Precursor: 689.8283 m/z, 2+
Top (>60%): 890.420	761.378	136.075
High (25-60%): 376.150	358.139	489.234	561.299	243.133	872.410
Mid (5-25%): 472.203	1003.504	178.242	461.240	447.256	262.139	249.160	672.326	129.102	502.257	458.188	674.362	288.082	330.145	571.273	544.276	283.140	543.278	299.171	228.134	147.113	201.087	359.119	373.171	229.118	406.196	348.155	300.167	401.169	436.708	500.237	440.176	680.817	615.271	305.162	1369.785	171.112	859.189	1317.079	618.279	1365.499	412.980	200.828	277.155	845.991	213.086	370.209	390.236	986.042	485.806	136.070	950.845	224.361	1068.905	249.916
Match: (-18.01)-ETYLEAENGKDK - 0.75
Observed mass: 1377.642 Da
Fragment matches:
- 129.102: y_1-H2O
- 136.075: imm(Y)
- 147.113: y_1
- 201.087: EA internal
- 213.086: b_2
- 243.133: LE internal
- 249.160: YL-CO internal
- 262.139: y_2
- 277.155: YL internal
- 300.167: NGK internal
- 348.155: a_3
- 358.139: b_3-H2O
- 376.150: b_3
- 390.236: y_3
- 406.196: YLE internal
- 436.708: y_8-H2O++
- 447.256: y_4
- 461.240: a_4
- 489.234: b_4
- 502.257: y_9++
- 544.276: y_5-NH3
- 561.299: y_5
- 618.279: b_5
- 672.326: y_6-H2O
- 680.817: parent-H2O++
- 761.378: y_7
- 872.410: y_8-H2O
- 890.420: y_8
- 1003.504: y_9

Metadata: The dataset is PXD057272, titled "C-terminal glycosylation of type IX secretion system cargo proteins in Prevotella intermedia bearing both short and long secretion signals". Derived from Prevotella intermedia ATCC 25611 = DSM 20706. Recorded for this sample: strain: ATCC 25611; medium: brain-heart infusion and tryptic soy broth with hemin, vitamin K and cysteine; time: 24 h growth. Digested with trypsin. Spectra were acquired on Orbitrap Fusion Lumos.